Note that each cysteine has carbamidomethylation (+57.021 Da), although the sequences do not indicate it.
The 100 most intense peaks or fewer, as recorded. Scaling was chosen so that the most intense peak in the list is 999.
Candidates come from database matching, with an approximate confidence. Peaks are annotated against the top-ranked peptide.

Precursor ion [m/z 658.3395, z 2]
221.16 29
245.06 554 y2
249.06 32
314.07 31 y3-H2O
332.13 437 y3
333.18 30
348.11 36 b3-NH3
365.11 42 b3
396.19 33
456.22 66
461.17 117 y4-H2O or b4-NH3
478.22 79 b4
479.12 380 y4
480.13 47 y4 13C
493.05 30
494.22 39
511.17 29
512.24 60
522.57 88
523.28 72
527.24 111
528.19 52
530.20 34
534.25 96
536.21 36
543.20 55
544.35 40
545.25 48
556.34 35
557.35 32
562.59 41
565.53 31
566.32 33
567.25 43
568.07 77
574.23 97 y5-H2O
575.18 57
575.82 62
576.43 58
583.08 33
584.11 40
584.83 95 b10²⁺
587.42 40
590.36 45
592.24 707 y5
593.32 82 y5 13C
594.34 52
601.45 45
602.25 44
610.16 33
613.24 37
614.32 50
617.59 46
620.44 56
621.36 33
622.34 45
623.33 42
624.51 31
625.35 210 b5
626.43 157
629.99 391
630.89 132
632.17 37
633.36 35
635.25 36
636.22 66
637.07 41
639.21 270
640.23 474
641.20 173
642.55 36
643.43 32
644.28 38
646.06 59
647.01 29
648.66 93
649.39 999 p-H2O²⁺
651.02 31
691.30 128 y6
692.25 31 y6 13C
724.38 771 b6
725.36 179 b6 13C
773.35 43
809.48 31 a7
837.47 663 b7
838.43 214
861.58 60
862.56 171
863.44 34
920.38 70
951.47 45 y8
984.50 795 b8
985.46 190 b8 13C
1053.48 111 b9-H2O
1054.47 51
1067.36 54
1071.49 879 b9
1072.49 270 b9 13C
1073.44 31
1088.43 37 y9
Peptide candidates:
#1 NLHIFVIM(ox)SPE (99%)
Modified residues: oxidation on M8; Precursor error: +0.2 ppm; Cleavages seen: 9 of 10; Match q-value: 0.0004; Precursor neutral mass: 1314.664 Da; Order taken from the database: N1-L2

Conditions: Experimental condition: run type: standard; material: synthetic tryptic peptide pool. Run on Orbitrap Fusion ETD, fragmented with CID. Fragment m/z values are accurate only to about 0.5. These are synthetic peptides, not a digest.